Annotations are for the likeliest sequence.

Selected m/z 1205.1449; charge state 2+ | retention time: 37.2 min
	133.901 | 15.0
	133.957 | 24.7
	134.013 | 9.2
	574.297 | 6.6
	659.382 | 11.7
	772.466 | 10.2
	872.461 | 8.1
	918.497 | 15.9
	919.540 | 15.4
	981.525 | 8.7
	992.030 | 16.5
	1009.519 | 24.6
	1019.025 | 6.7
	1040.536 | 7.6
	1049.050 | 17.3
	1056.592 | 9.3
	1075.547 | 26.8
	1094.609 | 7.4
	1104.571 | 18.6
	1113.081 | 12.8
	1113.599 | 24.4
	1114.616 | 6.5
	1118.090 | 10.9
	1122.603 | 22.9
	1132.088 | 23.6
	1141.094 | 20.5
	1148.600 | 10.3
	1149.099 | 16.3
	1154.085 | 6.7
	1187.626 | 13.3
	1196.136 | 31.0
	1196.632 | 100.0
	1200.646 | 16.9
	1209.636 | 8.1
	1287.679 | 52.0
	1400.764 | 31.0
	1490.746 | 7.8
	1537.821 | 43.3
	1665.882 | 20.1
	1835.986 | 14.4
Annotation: y5 at 659.382; y6 +L at 772.466; y7 +F at 919.540; y8 +H at 1056.592; y10 +SG at 1200.646; y11 +S at 1287.679; y12 +L at 1400.764; y13 +H at 1537.821; y14 +Q at 1665.882; y16 +GL at 1835.986; y16^2 at 918.497; y17^2 +F at 992.030; y18^2 +N at 1049.050; y19^2 +Q at 1113.081; y20^2 +A at 1148.600; b5 at 574.297; b8 +GLQ at 872.461; b9 +H at 1009.519; b10 +L at 1122.603; b11 +S at 1209.636; b14 +SGH at 1490.746; b19^2 at 1075.547; b20^2 +I at 1132.088; y18-NH3^2 at 1040.536; y19-NH3^2 at 1104.571; a9 at 981.525; a10 at 1094.609; p-H2O^2 at 1196.136; p-NH3^2 at 1196.632; y20^2+i at 1149.099
Sequences that fit: {"IAQNFGLQHLSSGHFLRENIK": "99%"}
PTMs: none; Theoretical neutral mass: 2408.2713 Da; Precursor error: +1.6 ppm; Share of listed intensity explained: 82%; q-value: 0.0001; Protein match: Adenylate kinase 4, mitochondrial (AK4, P27144); Stretches of unproven order: G6-L7, S12-G13, R17-N19

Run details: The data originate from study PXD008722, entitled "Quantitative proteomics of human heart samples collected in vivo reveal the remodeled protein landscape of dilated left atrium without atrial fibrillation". Sample origin: Homo sapiens. Enzymatic digestion was performed using trypsin. Spectra were recorded on Q Exactive using HCD fragmentation.